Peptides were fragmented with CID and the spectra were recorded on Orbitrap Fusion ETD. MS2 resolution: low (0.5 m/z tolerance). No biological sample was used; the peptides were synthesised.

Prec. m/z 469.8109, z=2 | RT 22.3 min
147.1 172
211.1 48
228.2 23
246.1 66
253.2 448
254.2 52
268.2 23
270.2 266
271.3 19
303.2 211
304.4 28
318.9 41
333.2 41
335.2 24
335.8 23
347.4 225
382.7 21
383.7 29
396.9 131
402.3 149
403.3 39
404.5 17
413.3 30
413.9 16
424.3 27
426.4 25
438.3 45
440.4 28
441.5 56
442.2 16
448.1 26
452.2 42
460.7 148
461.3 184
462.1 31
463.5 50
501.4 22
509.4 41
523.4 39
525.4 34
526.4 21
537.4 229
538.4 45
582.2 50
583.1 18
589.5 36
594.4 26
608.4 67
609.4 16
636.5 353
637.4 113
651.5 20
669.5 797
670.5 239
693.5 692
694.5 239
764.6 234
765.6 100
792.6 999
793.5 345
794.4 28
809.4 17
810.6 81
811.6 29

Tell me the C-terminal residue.
K = lysine.

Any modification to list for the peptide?
No, there is none to report.

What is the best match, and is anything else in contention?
{"LRPAVVGVK": "99%"}

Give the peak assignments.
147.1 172 y1
211.1 48 none
228.2 23 y2-H2O
246.1 66 y2
253.2 448 b2-NH3
254.2 52 none
268.2 23 none
270.2 266 b2
271.3 19 none
303.2 211 y3
304.4 28 none
318.9 41 none
333.2 41 none
335.2 24 y7++
335.8 23 none
347.4 225 b7++
382.7 21 none
383.7 29 none
396.9 131 b8++
402.3 149 y4
403.3 39 y4 isotope
404.5 17 none
413.3 30 y8++
413.9 16 none
424.3 27 none
426.4 25 none
438.3 45 b4
440.4 28 none
441.5 56 none
442.2 16 none
448.1 26 none
452.2 42 none
460.7 148 precursor-H2O++
461.3 184 none
462.1 31 none
463.5 50 none
501.4 22 y5
509.4 41 a5
523.4 39 none
525.4 34 none
526.4 21 none
537.4 229 b5
538.4 45 b5 isotope
582.2 50 none
583.1 18 none
589.5 36 none
594.4 26 none
608.4 67 a6
609.4 16 none
636.5 353 b6
637.4 113 b6 isotope
651.5 20 none
669.5 797 y7
670.5 239 y7 isotope
693.5 692 b7
694.5 239 b7 isotope
764.6 234 a8
765.6 100 none
792.6 999 b8
793.5 345 b8 isotope
794.4 28 none
809.4 17 none
810.6 81 none
811.6 29 none

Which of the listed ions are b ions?
b2, b4, b5, b6, b7 and b8.